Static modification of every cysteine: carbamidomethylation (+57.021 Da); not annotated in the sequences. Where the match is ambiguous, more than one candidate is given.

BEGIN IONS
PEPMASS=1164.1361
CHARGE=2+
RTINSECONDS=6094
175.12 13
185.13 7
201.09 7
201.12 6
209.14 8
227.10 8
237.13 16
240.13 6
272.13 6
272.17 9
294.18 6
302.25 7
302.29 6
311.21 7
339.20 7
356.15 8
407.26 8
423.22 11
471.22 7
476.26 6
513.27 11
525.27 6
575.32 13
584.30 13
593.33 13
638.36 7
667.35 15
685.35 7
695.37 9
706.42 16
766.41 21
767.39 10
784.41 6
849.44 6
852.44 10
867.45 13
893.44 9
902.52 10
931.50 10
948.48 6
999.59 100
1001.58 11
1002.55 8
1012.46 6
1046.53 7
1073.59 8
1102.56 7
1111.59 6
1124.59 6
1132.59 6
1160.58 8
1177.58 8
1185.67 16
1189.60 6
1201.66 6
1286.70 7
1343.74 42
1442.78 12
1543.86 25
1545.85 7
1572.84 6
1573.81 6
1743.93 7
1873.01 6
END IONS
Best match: ALAEAGATVTVGTWPPVLGIFEK, probability 98%
Modifications: none | Chemical formula: C109H171N25O31 | Calculated monoisotopic mass: 2326.2573 Da | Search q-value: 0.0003 | Protein match: Enoyl-(Acyl carrier protein) reductase (Esi_0036_0144, D8LLF7) | Protein's organism: Ectocarpus siliculosus | Neutral mass: 2326.258 Da
Peak annotations:
m/z 185.13: b2
m/z 201.09: int. AE
m/z 201.12: int. TV
m/z 272.13: int. AEA
m/z 294.18: int. PPV
m/z 407.26: int. PPVL
m/z 423.22: y3
m/z 513.27: b6
m/z 575.32: y5-H2O
m/z 584.30: b7
m/z 593.33: y5
m/z 667.35: b8-H2O
m/z 685.35: b8
m/z 706.42: y6
m/z 766.41: b9-H2O
m/z 784.41: b9
m/z 867.45: b10-H2O
m/z 902.52: y8
m/z 999.59: y9
m/z 1124.59: b13-H2O
m/z 1185.67: y10
m/z 1286.70: y11
m/z 1343.74: y12
m/z 1442.78: y13
m/z 1543.86: y14

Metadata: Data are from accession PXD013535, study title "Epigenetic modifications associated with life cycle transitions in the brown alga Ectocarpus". Taxonomy: Ectocarpus siliculosus. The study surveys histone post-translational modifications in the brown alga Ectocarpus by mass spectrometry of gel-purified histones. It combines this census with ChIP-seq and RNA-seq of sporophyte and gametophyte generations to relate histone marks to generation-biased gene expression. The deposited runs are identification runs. The sample: strain: Ec32; material: histones from isolated nuclei; extract: acid-extracted histones, SDS-PAGE gel band, protease digest. Protease: trypsin. Spectra were acquired by HCD fragmentation; the instrument was Q Exactive HF-X.